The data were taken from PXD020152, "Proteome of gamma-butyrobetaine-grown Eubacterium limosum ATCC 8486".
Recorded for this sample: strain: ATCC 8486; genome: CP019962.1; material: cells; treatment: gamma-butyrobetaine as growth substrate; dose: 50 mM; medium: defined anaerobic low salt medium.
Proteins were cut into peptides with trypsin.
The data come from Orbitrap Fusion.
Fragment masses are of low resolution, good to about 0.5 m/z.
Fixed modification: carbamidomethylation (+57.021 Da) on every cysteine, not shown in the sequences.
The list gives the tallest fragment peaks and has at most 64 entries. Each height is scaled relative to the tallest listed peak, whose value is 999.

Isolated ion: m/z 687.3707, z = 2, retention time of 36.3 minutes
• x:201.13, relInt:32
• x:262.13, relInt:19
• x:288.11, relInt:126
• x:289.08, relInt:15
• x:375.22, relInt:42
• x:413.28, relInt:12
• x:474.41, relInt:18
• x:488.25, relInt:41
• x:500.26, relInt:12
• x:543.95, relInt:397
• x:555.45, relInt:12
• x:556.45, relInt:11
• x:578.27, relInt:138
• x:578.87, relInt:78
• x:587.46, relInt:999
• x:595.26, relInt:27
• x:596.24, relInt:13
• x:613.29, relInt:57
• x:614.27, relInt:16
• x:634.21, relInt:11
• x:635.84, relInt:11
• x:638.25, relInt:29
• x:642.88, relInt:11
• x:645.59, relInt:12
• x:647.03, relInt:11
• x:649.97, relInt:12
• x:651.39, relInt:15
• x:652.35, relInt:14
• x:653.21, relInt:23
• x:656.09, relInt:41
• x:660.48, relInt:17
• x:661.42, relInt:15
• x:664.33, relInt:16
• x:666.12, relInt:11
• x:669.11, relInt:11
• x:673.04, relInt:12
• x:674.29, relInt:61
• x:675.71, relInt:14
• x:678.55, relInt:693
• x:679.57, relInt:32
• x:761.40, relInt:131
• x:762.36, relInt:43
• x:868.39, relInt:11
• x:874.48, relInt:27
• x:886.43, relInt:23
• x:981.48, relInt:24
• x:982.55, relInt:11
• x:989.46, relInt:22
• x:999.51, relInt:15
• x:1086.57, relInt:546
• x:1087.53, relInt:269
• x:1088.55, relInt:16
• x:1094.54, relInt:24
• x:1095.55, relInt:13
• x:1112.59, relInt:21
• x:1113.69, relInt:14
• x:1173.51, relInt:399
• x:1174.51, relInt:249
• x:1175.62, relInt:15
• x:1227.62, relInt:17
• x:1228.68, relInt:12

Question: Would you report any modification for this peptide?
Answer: Modifications to report: none.

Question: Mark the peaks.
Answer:
- y2 +DK, 262.13
- y3 +L, 375.22
- y4 +I, 488.25
- y5 +W, 674.29
- y6 +S, 761.40
- y7 +I, 874.48
- y8 +D, 989.46
- y9 +P, 1086.57
- y9++, 543.95
- y10 +S, 1173.51
- y10++, 587.46
- b2 +SL, 201.13
- b3 +S, 288.11
- b6 +PDI, 613.29
- b8 +SW, 886.43
- b9 +I, 999.51
- b10 +L, 1112.59
- b11 +D, 1227.62
- y10-H2O++, 578.27
- b6-H2O, 595.26
- b9-H2O, 981.48
- b10-H2O, 1094.54
- precursor-H2O++, 678.55
- b6-H2O M+1, 596.24
- b6 M+1, 614.27
- y6 M+1, 762.36
- b9-H2O M+1, 982.55
- y9 M+1, 1087.53
- b10-H2O M+1, 1095.55
- b10 M+1, 1113.69
- y10 M+1, 1174.51
- b11 M+1, 1228.68

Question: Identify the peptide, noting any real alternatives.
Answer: SLSPDISWILDK
Confidence in the match: 0.99

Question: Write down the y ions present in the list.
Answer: y2, y3, y4, y5, y6, y7, y8, y9 and y10.